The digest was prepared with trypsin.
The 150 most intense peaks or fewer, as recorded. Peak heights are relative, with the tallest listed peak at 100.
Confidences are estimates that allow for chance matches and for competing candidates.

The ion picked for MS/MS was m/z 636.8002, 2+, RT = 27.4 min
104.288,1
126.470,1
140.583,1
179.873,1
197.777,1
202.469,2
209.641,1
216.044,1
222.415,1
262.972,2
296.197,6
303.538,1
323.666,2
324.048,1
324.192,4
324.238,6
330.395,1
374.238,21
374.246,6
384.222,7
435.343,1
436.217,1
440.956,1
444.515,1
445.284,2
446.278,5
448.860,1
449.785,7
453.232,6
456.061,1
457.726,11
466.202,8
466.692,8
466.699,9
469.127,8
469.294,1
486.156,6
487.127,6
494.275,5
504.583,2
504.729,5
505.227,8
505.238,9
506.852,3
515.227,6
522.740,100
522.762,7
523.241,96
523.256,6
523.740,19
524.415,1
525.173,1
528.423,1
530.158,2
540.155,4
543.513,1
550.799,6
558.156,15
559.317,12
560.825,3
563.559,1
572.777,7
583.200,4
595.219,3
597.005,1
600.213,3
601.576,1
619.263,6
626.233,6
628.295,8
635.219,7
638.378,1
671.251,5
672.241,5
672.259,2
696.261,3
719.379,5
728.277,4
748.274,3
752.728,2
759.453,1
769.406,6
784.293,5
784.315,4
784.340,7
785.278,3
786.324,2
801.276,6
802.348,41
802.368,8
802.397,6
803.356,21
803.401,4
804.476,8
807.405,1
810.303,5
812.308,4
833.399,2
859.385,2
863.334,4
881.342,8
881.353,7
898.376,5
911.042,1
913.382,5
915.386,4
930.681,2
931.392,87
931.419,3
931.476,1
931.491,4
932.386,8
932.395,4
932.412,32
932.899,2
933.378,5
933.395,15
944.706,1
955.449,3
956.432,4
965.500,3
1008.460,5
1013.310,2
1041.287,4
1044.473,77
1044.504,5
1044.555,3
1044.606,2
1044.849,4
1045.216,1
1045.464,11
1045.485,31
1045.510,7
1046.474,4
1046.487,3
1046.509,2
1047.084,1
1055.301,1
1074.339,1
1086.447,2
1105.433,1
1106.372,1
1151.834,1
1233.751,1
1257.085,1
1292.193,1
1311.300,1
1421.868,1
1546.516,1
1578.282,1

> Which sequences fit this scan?
EVLEY[Phospho]NAIGGK
Conf.: confident, 99%
Competing matches: none

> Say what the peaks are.
b3-H2O = 324.192; y4 = 374.238; y5 = 445.284; b4-H2O = 453.232; y8²⁺ = 466.202; y9²⁺ = 522.740; y9²⁺ M+1 = 523.241; y9²⁺ M+2 = 523.740; internal EY[Phospho]NA = 558.156; y6 = 559.317; precursor-NH3²⁺ = 628.295; b5-H2O = 696.261; y7 = 802.348; y7 M+1 = 803.356; b6-H2O = 810.303; b7-H2O = 881.342; y8-H2O = 913.382; y8 = 931.392; y9 = 1044.473

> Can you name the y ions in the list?
y4, y5, y6, y7, y8 and y9.

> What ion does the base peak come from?
Peak m/z 522.740 -> y9²⁺: the last 9 residues (LEYNAIGGK), charge 2+.